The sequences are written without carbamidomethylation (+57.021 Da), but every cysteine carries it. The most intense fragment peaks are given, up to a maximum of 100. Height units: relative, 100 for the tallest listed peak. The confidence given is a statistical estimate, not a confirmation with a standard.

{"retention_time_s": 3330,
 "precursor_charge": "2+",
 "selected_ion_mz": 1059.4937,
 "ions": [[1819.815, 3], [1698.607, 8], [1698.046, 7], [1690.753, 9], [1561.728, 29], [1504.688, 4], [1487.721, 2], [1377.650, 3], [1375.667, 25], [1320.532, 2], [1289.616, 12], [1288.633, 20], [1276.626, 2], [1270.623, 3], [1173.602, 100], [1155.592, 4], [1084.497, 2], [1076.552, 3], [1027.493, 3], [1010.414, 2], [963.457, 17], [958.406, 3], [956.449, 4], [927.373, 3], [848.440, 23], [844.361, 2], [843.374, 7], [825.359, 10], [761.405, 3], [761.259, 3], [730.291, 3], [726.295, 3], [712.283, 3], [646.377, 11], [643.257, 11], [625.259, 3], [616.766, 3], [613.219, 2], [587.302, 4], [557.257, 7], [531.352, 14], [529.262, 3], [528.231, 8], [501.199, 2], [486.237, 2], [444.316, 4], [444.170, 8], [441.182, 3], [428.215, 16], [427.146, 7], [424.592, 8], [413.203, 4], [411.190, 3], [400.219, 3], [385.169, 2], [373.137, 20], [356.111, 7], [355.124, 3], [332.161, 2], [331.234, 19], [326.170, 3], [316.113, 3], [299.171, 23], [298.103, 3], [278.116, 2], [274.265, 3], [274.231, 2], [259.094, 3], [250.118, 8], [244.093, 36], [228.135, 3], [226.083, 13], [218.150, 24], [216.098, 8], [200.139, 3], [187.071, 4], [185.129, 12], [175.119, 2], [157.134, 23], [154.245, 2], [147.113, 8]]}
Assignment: AINEEGESDPLDSDDSIIAK, probability 99%
Calculated mass: 2116.9648 Da; Error: +3.8 ppm; Explained intensity: 79%; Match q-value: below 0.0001; Organism: Drosophila melanogaster; Measured neutral mass: 2116.973 Da; Order taken from the database: A1-I2
What each peak is:
147.113  y1
218.150  y2
331.234  y3
444.316  y4
531.352  y5
646.377  y6
761.405  y7
848.440  y8
963.457  y9
1076.552  y10
1173.602  y11
587.302  y11++
1288.633  y12
1375.667  y13
1504.688  y14
1561.728  y15
1690.753  y16
1819.815  y17
185.129  b2
299.171  b3
428.215  b4
557.257  b5
200.139  y2-H2O
1155.592  y11-H2O
1270.623  y12-H2O
411.190  b4-NH3
726.295  b7-NH3
927.373  b9-H2O
157.134  a2
400.219  a4
529.262  a5
187.071  int EG
216.098  int NE-CO
226.083  int NE-H2O
228.135  int IN
244.093  int NE
259.094  int EE
298.103  int EEG-H2O
316.113  int EEG
326.170  int DPL
355.124  int NEE-H2O
373.137  int NEE
413.203  int SDPL
528.231  int PLDSD
643.257  int PLDSDD

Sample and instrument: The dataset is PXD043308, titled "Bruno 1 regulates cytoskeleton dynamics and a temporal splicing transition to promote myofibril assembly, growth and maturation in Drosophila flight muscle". The sample material stems from Drosophila melanogaster. Recorded for this sample: material: flight muscle. Protease for the digest: trypsin. Fragmentation by HCD; spectra measured on Q Exactive HF.